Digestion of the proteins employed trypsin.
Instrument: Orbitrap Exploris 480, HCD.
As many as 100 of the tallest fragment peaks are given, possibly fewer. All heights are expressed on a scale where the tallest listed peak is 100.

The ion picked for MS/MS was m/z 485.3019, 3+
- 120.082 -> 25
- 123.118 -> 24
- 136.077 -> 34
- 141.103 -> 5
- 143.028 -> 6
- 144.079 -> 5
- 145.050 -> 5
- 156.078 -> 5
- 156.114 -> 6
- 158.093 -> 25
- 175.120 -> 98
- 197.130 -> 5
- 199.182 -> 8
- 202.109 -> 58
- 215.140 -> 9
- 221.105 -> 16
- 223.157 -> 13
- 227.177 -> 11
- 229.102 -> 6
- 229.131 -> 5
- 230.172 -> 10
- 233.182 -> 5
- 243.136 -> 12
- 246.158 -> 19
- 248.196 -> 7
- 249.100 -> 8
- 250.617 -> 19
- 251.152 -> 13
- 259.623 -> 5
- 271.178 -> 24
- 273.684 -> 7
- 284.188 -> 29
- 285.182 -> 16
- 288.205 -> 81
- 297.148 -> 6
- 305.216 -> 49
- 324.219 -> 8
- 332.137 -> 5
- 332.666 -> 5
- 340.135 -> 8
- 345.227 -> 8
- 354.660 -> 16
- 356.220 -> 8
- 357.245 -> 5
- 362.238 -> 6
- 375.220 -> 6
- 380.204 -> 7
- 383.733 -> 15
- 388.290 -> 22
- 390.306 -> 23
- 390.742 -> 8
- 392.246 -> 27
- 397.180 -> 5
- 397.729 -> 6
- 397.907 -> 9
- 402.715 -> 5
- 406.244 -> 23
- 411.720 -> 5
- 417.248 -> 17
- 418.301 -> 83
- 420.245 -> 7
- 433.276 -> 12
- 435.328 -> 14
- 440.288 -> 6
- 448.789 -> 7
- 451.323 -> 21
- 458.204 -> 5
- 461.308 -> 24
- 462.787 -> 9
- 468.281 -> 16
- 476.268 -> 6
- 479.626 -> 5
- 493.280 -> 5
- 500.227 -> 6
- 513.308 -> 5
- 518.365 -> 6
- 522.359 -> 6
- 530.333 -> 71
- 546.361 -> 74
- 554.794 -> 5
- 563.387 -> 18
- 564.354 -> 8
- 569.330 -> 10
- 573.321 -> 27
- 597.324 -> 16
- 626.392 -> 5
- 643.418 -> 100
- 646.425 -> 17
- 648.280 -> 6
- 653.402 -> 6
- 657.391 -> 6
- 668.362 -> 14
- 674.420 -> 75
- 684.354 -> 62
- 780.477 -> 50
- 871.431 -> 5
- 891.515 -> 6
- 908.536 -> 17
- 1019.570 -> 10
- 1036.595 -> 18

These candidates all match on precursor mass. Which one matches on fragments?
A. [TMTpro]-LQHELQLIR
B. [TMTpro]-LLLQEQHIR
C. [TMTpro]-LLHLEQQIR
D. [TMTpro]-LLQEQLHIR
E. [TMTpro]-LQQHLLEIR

The answer is E.

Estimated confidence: 0.99
Peak annotations: y(5)+ = 643.418 | y(1)+ = 175.120 | b(1)+ = 418.301 | y(2)+ = 288.205 | b(3)+ = 674.420 | b(2)+ = 546.361 | y(4)+ = 530.333 | y(6)+ = 780.477 | cleaved tag = 305.216 | y(1)-NH3+ = 158.093 | y(2)-NH3+ = 271.178 | b(4)++ = 406.244 | a(1)+ = 390.306 | y(8)+ = 1036.595 | y(7)+ = 908.536 | y(3)+ = 417.248 | a(3)+ = 646.425 | internal HL = 251.152 | internal HL-CO = 223.157 | internal LE = 243.136 | internal LL = 227.177 | y(8)-NH3+ = 1019.570 | internal LE-CO = 215.140 | b(5)++ = 462.787 | internal LL-CO = 199.182 | internal LLE = 356.220 | y(6)++ = 390.742 | a(2)+ = 518.365 | y(7)-NH3+ = 891.515 | b(3)-NH3+ = 657.391 | b(4)-NH3++ = 397.729 | y(4)-NH3+ = 513.308 | internal HLLE = 493.280 | precursor-NH3+++ = 479.626 | y(5)-NH3+ = 626.392